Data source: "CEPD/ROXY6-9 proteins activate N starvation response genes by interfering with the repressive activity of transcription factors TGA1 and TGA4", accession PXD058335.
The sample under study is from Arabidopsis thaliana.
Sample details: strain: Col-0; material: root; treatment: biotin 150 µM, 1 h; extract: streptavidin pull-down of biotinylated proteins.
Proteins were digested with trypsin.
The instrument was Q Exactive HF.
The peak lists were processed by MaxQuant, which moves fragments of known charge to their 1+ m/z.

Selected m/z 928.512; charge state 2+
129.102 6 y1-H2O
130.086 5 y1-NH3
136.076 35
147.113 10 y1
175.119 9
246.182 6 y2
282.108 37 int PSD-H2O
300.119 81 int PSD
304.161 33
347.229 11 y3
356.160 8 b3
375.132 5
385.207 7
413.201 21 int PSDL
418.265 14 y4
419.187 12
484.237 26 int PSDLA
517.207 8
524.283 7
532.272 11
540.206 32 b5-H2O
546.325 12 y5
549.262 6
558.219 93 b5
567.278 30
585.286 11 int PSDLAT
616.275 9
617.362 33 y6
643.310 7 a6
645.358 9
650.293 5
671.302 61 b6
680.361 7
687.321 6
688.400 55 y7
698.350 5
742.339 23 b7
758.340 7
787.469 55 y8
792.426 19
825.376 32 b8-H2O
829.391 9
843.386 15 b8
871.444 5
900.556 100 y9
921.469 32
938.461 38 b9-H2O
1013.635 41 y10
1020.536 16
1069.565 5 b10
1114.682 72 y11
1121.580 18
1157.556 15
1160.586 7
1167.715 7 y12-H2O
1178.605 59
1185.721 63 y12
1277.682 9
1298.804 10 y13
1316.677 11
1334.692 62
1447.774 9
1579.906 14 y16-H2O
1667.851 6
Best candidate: (-17.03)-QFPSDLATILVAAQATVK
Probability correct: 99%
Modified residues: cyclisation to pyroglutamate on the N-terminus
Molecular formula: C85H138N20O26
Calculated mass: 1855.0091 Da
Matched intensity: 67%
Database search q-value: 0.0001
Measured neutral mass: 1855.009 Da